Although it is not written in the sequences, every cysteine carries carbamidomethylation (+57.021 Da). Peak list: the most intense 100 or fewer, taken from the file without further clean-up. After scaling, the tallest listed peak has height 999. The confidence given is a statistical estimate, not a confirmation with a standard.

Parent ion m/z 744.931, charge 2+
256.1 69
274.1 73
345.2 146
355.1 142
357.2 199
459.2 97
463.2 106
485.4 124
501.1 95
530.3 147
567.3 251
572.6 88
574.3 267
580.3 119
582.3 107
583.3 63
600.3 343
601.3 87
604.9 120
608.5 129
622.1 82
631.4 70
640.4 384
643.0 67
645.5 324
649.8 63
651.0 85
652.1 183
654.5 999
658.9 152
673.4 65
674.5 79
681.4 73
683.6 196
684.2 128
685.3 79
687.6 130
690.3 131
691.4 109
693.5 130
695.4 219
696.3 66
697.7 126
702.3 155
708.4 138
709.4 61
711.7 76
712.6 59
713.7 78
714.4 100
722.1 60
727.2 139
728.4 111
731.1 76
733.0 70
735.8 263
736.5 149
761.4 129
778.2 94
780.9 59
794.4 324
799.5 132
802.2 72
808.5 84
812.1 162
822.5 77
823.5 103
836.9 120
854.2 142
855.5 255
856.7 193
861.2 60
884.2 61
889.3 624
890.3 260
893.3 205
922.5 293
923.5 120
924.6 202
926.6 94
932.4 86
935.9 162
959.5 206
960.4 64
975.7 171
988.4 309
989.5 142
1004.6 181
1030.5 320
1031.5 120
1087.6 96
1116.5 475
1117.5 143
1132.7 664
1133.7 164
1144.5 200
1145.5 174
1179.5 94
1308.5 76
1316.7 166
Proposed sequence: SRLQPVLQPLPSPG, almost certain
Formula: C67H113N19O19
Cleavages seen: 7 of 13
Source protein: Collagen alpha-3(VI) chain (COL6A3, P12111)
Position in protein: 1214-1227
Organism: Homo sapiens
Fragment matches:
- 357.2: y4 or b3
- 485.4: b4
- 567.3: y6
- 582.3: b5
- 681.4: b6
- 695.4: y7
- 696.3: y7 isotope
- 735.8: prec-H2O++
- 794.4: b7
- 808.5: y8
- 922.5: b8
- 923.5: b8 isotope
- 1004.6: y10
- 1132.7: y11
- 1133.7: y11 isotope
- 1316.7: b12

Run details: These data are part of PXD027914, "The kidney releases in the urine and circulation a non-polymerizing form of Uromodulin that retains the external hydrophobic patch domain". The sample was obtained from Homo sapiens. Sample conditions: method: Orbitrap Fusion Lumos, chymotrypsin digest, CID. Proteolysis was carried out with chymotrypsin. Note that fragmentation was by CID. The fragment scans are low resolution (about ±0.5 m/z).